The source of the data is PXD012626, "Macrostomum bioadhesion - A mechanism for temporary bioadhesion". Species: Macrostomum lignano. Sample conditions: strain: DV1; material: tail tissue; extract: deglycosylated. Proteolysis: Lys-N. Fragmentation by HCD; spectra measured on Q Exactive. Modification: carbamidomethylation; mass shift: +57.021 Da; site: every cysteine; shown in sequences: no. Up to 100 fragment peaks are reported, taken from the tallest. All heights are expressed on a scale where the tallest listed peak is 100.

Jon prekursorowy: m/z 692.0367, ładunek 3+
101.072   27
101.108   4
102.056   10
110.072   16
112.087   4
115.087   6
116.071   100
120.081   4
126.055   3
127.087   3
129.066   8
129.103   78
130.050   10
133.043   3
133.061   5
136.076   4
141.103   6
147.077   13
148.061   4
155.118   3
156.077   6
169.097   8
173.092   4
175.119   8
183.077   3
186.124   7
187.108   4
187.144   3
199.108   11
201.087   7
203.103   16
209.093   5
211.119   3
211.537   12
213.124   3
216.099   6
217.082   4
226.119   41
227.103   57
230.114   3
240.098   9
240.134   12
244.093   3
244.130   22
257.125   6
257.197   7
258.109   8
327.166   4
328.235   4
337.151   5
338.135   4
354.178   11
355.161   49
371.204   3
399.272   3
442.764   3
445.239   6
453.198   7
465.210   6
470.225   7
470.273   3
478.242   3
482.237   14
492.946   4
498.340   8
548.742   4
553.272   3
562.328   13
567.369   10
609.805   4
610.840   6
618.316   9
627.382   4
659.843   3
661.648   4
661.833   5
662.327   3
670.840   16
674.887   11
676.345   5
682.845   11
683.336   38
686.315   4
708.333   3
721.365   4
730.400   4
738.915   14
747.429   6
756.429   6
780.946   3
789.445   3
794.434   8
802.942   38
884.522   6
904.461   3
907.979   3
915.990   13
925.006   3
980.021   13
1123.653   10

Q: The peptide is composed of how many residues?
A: Residue count: 19.

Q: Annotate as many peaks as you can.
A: y1+ +P 116.071, y2+ +Q 244.130, y4+ +PE 470.225, y12++ 659.843, b2+ +KK 257.197, b2++ 129.103, b3+ +A 328.235, b4+ +A 399.272, b5+ +V 498.340, b6+ +E 627.382, b7+ +E 756.429, b8+ +K 884.522, b8++ 442.764, b11+ +PAA 1123.653, b11++ 562.328, b13++ +PQ 674.887, b14++ +Q 738.915, b15++ +Q 802.942, b17++ +PE 915.990, b18++ +Q 980.021, y2-H2O+ 226.119, y2-NH3+ 227.103, y3-H2O+ 355.161, y4-NH3+ 453.198, y6-H2O+ 708.333, b14-NH3++ 730.400, b15-NH3++ 794.434, a1+ 101.108, internal-PA-CO 141.103, internal-PA 169.097, internal-EQ-CO 230.114, internal-EQ-H2O 240.098, internal-PAA 240.134, internal-QQ 257.125, internal-EQ 258.109, internal-PQQ 354.178, internal-PQQQ 482.237, Imm-Q 101.072, Imm-E 102.056

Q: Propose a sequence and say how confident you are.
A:
1. KKAAVEEKPAAPQQQPEQP, confident

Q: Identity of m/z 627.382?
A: The ion observed at m/z 627.382 is b6+. It represents the first 6 residues (KKAAVE), charge 1+.

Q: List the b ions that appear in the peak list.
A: b2, b3, b4, b5, b6, b7, b8, b11, b13, b14, b15, b17 and b18.

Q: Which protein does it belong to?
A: Dihydrolipoyllysine-residue succinyltransferase component of 2-oxoglutarate dehydrogenase complex, mitochondrial (BOX15_Mlig005904g2, A0A267F7G0), residues 167 to 185.

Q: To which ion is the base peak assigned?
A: The peak at m/z 116.071 is y1+: the last residue (P), charge 1+.